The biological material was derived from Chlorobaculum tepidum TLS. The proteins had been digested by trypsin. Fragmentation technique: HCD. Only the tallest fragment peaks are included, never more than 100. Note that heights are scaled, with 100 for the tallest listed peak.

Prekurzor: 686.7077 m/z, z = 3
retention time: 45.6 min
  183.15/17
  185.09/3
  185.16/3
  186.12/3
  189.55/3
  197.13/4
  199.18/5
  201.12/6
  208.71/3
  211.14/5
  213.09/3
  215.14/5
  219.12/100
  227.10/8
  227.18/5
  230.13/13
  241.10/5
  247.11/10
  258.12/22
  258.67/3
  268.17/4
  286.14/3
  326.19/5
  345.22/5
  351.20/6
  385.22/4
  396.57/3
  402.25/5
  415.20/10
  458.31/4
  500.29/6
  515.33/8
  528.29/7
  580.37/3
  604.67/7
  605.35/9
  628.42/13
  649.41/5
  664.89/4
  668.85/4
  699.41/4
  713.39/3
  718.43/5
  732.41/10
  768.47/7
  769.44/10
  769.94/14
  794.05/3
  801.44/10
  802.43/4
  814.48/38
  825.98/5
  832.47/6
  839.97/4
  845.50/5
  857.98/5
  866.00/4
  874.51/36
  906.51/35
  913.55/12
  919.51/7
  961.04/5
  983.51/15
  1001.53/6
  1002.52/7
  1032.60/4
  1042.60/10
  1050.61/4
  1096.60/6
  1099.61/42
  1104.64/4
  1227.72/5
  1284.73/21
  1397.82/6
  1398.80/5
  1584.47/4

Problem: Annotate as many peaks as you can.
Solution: {"y3 +NLR": 402.25, "y4 +I": 515.33, "y5 +I": 628.42, "y7 +GE": 814.48, "y8 +V": 913.55, "y9 +E": 1042.60, "y10 +G": 1099.61, "y11 +K": 1227.72, "y12 +G": 1284.73, "y13 +L": 1397.82, "y13++": 699.41, "y15++ +GM[+15.9949]": 801.44, "y16++ +L": 857.98, "y17++ +P": 906.51, "y17+++": 604.67, "b2 +M[+15.9949]V": 247.11, "y3-NH3": 385.22, "y11-H2O++": 605.35, "y15-CH4SO++": 769.44, "y16-CH4SO++": 825.98, "y17-CH4SO++": 874.51, "a2": 219.12, "PL-CO internal": 183.15, "GK internal": 186.12, "VP internal": 197.13, "II-CO internal": 199.18, "PL internal": 211.14, "II internal": 227.18, "PLG internal": 268.17, "GEV internal": 286.14, "PLGM[+15.9949] internal": 415.20, "PLGM[+15.9949]L internal": 528.29, "y15-CH4SO++ 13C": 769.94}

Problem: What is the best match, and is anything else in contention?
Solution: M[+15.9949]VPLGM[+15.9949]LGKGEVGEIINLR, confident, 99%